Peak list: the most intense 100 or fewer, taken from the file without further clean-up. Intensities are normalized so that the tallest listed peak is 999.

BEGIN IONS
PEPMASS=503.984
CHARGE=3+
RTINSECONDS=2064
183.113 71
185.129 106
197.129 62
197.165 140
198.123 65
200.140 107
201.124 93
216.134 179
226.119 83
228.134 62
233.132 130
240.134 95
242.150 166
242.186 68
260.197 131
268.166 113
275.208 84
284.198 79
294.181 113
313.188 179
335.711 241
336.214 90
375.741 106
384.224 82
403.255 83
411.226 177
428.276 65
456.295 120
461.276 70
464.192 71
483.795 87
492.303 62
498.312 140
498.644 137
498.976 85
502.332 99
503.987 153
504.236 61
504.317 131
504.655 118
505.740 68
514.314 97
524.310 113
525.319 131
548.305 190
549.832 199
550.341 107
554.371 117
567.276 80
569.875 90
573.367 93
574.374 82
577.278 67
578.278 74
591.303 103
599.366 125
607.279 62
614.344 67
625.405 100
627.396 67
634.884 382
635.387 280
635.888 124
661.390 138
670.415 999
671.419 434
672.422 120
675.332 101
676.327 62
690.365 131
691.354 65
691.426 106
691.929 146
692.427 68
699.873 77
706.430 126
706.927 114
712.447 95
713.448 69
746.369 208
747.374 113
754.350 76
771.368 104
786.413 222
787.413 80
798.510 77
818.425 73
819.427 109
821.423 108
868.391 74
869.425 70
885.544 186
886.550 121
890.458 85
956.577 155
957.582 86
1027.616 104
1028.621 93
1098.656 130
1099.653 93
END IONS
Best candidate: KIAVAAASKPAVE(me)IK
Probability correct: 0.90
Elemental formula: C69H124N18O19; Explained intensity: 54%; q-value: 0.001; Protein: Cellular retinoic acid-binding protein 2 (CRABP2, P29373); Residues: 31-45; Taxon: Homo sapiens; Precursor neutral mass: 1508.930 Da; Residues the ladder does not order: A11-V12, I14-K15
Fragment matches:
  242.150 AVA internal
  242.186 b2
  260.197 y2
  268.166 PAV internal
  284.198 IAV internal
  313.188 SKP internal
  335.711 y6^2+
  336.214 y6^2+ iso1
  384.224 ASKP internal
  403.255 y3
  411.226 PAVE(me) internal
  498.312 precursor-NH3^3+
  498.644 precursor-NH3^3+ iso1
  498.976 precursor-NH3^3+ iso2
  503.987 precursor^3+
  504.317 precursor^3+ iso1
  504.655 precursor^3+ iso2
  514.314 y10^2+
  524.310 PAVE(me)I internal
  549.832 y11^2+
  554.371 b6
  573.367 y5
  599.366 y12^2+
  625.405 b7
  634.884 y13^2+
  635.387 y13^2+ iso1
  635.888 y13^2+ iso2
  670.415 y6
  671.419 y6 iso1
  672.422 y6 iso2
  691.426 y14^2+
  691.929 y14^2+ iso1
  692.427 y14^2+ iso2
  798.510 y7
  885.544 y8
  886.550 y8 iso1
  956.577 y9
  957.582 y9 iso1
  1027.616 y10
  1028.621 y10 iso1
  1098.656 y11
  1099.653 y11 iso1

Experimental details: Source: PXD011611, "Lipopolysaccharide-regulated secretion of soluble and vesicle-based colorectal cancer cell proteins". Source species: Homo sapiens. Digest: trypsin. How were the spectra acquired? On Q Exactive, using HCD.